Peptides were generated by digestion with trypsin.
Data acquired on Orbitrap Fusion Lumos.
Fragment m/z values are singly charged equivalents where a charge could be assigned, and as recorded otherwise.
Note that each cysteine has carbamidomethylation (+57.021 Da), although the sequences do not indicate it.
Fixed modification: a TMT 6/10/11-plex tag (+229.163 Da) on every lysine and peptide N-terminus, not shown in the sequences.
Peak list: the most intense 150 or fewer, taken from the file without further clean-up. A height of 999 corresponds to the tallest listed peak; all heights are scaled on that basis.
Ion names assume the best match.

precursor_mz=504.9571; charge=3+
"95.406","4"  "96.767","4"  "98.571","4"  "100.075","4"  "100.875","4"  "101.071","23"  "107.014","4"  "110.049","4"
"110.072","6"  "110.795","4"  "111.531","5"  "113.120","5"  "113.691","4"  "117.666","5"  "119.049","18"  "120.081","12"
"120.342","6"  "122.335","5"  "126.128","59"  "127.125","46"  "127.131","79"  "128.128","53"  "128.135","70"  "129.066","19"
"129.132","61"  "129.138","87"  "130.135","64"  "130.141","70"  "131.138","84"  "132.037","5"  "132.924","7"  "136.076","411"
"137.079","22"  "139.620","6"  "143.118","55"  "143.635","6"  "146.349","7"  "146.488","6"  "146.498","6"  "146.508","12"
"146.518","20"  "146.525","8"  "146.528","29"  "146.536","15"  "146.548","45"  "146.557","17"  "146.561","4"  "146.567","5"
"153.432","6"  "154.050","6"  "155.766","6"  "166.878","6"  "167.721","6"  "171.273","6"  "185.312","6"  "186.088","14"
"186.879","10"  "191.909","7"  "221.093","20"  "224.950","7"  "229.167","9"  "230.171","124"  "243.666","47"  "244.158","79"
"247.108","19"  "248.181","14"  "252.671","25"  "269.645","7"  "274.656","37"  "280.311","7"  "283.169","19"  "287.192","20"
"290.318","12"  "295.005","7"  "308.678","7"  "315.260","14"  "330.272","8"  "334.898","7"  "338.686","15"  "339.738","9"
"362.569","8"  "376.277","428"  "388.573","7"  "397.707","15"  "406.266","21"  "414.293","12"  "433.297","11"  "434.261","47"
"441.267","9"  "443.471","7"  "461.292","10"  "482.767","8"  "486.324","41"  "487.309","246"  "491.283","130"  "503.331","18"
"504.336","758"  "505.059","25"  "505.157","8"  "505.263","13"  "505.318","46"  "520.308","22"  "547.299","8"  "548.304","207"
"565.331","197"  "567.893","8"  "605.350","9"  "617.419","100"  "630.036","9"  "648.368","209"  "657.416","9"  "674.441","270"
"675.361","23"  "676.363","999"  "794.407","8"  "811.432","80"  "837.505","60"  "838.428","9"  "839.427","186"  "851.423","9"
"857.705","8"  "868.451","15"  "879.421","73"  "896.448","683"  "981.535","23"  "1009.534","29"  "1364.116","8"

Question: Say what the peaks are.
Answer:
y1 +K 376.277
y2^2 +Q 252.671
y3 +I 617.419
y4 +G 674.441
y5 +Y 837.505
b1 +G 287.192
b2 +F 434.261
b3 +G 491.283
b4 +G 548.304
b5 +Q 676.363
b6 +Y 839.427
b7 +G 896.448
b8 +I 1009.534
y2-H2O 486.324
y2-NH3 487.309
y2-NH3^2 244.158
y4-NH3 657.416
b7-NH3 879.421
a2 406.266
a4 520.308
a5 648.368
a6 811.432
a7 868.451
a8 981.535
int GQ 186.088
int YG 221.093
Imm-Q 101.071
Imm-F 120.081
Imm-Y 136.076
whole tag 230.171
reporter 126.128
reporter 127.125
reporter 127.131
reporter 128.128
reporter 128.135
reporter 129.132
reporter 129.138
reporter 130.135
reporter 130.141
reporter 131.138
Imm-Y 13C 137.079

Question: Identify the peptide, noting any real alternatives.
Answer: GFGGQYGIQK
Match probability: 99%

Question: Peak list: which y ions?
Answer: y1, y2, y3, y4 and y5.